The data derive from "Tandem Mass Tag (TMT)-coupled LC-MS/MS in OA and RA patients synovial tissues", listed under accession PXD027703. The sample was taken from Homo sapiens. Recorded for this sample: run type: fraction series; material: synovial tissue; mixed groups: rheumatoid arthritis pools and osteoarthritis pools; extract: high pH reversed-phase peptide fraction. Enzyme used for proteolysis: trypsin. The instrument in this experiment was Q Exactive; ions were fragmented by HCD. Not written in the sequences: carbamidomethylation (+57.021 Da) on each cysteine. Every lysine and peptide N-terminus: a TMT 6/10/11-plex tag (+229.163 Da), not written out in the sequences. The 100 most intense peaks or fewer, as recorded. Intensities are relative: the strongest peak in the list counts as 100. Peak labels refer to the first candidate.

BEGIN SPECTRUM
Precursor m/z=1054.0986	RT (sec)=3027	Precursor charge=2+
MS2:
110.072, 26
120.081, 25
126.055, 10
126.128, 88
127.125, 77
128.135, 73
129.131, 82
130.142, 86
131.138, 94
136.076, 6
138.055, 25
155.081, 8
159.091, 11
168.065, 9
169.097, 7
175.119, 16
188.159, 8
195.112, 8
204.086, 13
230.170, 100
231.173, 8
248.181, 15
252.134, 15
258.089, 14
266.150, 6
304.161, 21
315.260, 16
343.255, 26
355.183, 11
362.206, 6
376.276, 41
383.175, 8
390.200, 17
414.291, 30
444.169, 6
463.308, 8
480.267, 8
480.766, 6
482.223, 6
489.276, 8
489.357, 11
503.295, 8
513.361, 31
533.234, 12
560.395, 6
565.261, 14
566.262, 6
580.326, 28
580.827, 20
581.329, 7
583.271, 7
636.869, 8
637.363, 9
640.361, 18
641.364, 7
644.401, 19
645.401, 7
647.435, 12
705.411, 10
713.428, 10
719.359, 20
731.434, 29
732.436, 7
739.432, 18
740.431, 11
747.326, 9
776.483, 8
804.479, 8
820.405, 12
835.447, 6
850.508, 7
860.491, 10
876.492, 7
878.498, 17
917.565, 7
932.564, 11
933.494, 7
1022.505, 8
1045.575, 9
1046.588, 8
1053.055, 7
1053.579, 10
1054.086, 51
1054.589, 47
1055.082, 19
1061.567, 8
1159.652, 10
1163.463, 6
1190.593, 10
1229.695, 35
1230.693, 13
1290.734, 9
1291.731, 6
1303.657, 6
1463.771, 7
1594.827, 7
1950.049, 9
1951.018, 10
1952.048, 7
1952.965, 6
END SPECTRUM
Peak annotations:
376.276	y1
489.357	y2
560.395	y3
647.435	y4
776.483	y5
932.564	y7
1229.695	y10
1463.771	y12
1594.827	y13
343.255	b1
414.291	b2
513.361	b3
644.401	b4
731.434	b5
878.498	b6
713.428	b5-H2O
860.491	b6-H2O
315.260	a1
850.508	a6
1045.575	precursor-NH3++
583.271	internal-PAEGVE
120.081	F immonium
230.170	tag ion
126.128	reporter
127.125	reporter
128.135	reporter
129.131	reporter
130.142	reporter
131.138	reporter
231.173	tag ion isotope
645.401	b4 isotope
732.436	b5 isotope
1230.693	y10 isotope
Interpretation: IAVMSFPAEGVESALK
Match confidence: 0.99
Other candidates: nothing close
Elemental formula: C90[13C]8H161N19[15N]2O27S
Mass error: +1.2 ppm
Matched intensity: 56%
Bonds covered: 12 of 15
Protein match: Cyclin-G-associated kinase (GAK, O14976)
Position in protein: 417-432
Residues the ladder does not order: P7-E9, G10-V11